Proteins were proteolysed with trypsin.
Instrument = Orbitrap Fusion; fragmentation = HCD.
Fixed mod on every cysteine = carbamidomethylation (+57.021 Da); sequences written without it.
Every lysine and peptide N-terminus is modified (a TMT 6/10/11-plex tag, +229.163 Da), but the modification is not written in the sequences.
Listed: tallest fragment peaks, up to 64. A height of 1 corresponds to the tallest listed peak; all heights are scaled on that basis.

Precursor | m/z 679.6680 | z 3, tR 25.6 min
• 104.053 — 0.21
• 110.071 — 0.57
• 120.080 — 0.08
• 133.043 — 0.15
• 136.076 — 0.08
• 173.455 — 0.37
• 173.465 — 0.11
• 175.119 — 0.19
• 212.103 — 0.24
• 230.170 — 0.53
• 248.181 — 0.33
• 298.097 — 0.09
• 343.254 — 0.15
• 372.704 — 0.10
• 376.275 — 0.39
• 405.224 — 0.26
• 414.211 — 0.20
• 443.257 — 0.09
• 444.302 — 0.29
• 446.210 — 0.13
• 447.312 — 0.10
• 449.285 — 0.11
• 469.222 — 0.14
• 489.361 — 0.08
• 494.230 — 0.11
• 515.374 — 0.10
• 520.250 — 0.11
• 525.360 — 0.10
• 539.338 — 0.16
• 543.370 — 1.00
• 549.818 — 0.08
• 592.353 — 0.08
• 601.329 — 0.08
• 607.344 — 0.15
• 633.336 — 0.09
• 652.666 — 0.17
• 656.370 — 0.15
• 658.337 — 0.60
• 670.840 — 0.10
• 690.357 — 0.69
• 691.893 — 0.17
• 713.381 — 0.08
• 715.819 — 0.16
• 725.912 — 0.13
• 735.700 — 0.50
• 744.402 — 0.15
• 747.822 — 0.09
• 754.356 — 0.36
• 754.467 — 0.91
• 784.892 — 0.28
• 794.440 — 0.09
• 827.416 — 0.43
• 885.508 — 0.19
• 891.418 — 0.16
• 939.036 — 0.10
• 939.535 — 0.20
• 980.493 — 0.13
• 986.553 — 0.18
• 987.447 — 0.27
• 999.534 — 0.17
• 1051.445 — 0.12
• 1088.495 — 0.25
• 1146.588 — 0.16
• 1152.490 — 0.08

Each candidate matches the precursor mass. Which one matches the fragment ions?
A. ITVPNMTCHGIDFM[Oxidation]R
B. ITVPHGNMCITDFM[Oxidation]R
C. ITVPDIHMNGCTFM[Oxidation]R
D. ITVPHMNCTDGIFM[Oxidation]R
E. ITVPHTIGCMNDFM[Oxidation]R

A.

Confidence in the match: 99%
Marked peaks: 175.119 (y1 +R) | 469.222 (y3 +FM[Oxidation]) | 754.356 (y6 +GID) | 891.418 (y7 +H) | 446.210 (y7++) | 1051.445 (y8 +C) | 1152.490 (y9 +T) | 747.822 (y12++ +PNM) | 343.254 (b1 +I) | 444.302 (b2 +T) | 543.370 (b3 +V) | 754.467 (b5 +PN) | 885.508 (b6 +M) | 986.553 (b7 +T) | 1146.588 (b8 +C) | 670.840 (b10++ +HG) | 784.892 (b12++ +ID) | 405.224 (y3-CH4SO) | 520.250 (y4-CH4SO) | 633.336 (y5-CH4SO) | 690.357 (y6-CH4SO) | 827.416 (y7-CH4SO) | 414.211 (y7-CH4SO++) | 987.447 (y8-CH4SO) | 1088.495 (y9-CH4SO) | 715.819 (y12-CH4SO++) | 525.360 (b3-H2O) | 515.374 (a3) | 658.337 (parent-CH4SO+++) | 104.053 (immonium M) | 110.071 (immonium H) | 120.080 (immonium F) | 133.043 (immonium C(cam)) | 230.170 (whole tag)